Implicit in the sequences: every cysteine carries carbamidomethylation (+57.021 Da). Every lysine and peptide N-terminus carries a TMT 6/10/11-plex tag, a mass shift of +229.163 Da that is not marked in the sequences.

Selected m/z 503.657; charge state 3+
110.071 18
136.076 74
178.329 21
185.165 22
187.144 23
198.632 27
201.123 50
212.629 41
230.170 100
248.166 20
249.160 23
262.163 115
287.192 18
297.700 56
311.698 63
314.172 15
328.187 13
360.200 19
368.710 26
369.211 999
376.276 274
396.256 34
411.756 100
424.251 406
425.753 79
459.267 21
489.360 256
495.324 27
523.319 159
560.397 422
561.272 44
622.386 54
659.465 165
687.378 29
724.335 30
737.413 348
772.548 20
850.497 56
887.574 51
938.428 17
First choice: GHVVDIVALK
Confidence: very high, 99%
Also possible: none found
Theoretical neutral mass: 1507.9492 Da; Matched intensity: 86%; Bonds covered: 9 of 9; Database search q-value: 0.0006; Specificity: one end was not made by the enzyme; Stretches of unproven order: none
Ion assignments:
y1 376.276
y2 489.360
y3 560.397
y4 659.465
y5 772.548
y6 887.574
b1 287.192
b2 424.251
b2²⁺ 212.629
b3 523.319
b3²⁺ 262.163
b4 622.386
b4²⁺ 311.698
b5 737.413
b5²⁺ 369.211
b6 850.497
b6²⁺ 425.753
a2 396.256
a3 495.324
VVD internal 314.172
VDI internal 328.187
immonium H 110.071
tag ion 230.170

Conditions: The sample was obtained from Homo sapiens. The sample: material: cultured cells. Proteins were subjected to digestion with trypsin. Data were collected with HCD fragmentation on Orbitrap Fusion Lumos.